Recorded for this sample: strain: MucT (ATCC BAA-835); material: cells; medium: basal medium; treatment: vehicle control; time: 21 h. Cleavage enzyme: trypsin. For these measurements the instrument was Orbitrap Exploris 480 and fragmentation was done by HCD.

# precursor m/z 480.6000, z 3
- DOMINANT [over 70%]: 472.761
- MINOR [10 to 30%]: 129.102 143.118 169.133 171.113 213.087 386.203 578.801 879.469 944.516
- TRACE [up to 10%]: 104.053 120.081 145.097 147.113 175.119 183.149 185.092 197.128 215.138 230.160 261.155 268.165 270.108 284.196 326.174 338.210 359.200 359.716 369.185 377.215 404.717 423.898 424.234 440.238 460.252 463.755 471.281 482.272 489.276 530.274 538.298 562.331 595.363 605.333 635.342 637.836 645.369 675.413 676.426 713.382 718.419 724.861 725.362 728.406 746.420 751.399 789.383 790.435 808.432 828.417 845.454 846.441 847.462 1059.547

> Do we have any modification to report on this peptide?
None to report.

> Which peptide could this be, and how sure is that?
AVLPDPGDLGKTTR
ID confidence: 99%

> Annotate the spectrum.
a2+ 143.118, b2+ 171.113, y1+ 175.119, PD-CO internal 185.092, PD internal 213.087, DPG internal 270.108, b3+ 284.196, y6++ 338.210, y3-H2O+ 359.200, y3+ 377.215, y11+++ 386.203, y12+++ 423.898, y8++ 424.234, y9-H2O++ 463.755, y9++ 472.761, y10++ 530.274, y5+ 562.331, y11++ 578.801, y12++ 635.342, y6+ 675.413, y7+ 790.435, y8+ 847.462, y9+ 944.516, y10+ 1059.547